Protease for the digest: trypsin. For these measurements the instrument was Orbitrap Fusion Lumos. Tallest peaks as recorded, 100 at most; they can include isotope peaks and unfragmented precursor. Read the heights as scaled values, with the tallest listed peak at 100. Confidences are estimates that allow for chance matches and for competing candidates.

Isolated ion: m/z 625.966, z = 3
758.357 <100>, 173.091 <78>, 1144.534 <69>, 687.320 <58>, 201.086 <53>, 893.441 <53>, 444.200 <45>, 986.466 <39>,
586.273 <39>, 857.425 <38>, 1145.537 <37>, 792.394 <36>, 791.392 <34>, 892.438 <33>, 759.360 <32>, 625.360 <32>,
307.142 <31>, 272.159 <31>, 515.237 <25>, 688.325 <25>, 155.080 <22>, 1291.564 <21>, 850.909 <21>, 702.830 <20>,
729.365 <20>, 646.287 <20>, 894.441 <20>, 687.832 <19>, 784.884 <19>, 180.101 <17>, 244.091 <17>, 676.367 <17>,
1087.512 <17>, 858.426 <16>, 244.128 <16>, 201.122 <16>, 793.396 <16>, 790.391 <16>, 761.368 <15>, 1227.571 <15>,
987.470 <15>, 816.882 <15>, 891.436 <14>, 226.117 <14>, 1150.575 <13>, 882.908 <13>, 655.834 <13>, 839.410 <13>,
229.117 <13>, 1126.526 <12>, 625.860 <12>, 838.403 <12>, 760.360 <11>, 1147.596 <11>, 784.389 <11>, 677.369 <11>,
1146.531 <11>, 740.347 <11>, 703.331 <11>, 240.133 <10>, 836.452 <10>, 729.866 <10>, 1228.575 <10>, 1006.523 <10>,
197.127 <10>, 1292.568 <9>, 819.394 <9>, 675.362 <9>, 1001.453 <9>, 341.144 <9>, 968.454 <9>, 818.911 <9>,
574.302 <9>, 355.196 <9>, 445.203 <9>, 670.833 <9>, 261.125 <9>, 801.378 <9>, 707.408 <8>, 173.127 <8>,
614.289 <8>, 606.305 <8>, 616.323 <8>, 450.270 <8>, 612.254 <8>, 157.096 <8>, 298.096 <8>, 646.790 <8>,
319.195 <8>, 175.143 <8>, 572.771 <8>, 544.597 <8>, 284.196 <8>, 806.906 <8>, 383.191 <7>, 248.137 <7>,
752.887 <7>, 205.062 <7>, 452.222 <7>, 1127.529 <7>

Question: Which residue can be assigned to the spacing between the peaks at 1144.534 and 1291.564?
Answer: The difference is 147.030, which corresponds to methionine (M) with oxidation, residue mass 147.035.

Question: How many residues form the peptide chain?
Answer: The peptide is 18 residues long.

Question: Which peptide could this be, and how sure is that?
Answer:
- AETGLLM(+15.99)GTEVATAAHC(+57.02)K	confident, 99%

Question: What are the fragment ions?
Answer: 307.142 y2; 444.200 y3; 515.237 y4; 586.273 y5; 687.320 y6; 758.357 y7; 857.425 y8; 986.466 y9; 1087.512 y10; 1144.534 y11; 572.771 y11 2+; 1291.564 y12; 646.287 y12 2+; 702.830 y13 2+; 838.403 y16 2+; 201.086 b2; 740.347 y7-H2O; 839.410 y8-H2O; 968.454 y9-H2O; 1126.526 y11-H2O; 1227.571 y12-CH4SO; 614.289 y12-CH4SO 2+; 670.833 y13-CH4SO 2+; 341.144 b4-H2O; 1001.453 b10-H2O; 173.091 a2; 201.122 int. EV-CO; 205.062 int. M(+15.99)G; 226.117 int. ATA-H2O; 229.117 int. EV; 244.128 int. ATA; 261.125 int. LM(+15.99); 272.159 int. TGL; 284.196 int. GLL; 298.096 int. HC(+57.02); 445.203 y3 M+1; 646.790 y12 2+ M+1; 688.325 y6 M+1; 703.331 y13 2+ M+1; 759.360 y7 M+1; 760.360 y7 M+2; 858.426 y8 M+1; 987.470 y9 M+1; 1127.529 y11-H2O M+1; 1145.537 y11 M+1; 1146.531 y11 M+2; 1228.575 y12-CH4SO M+1; 1292.568 y12 M+1

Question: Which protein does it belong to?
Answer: chorismate mutase (Fjoh_0514, A5FML3), residues 79 to 96.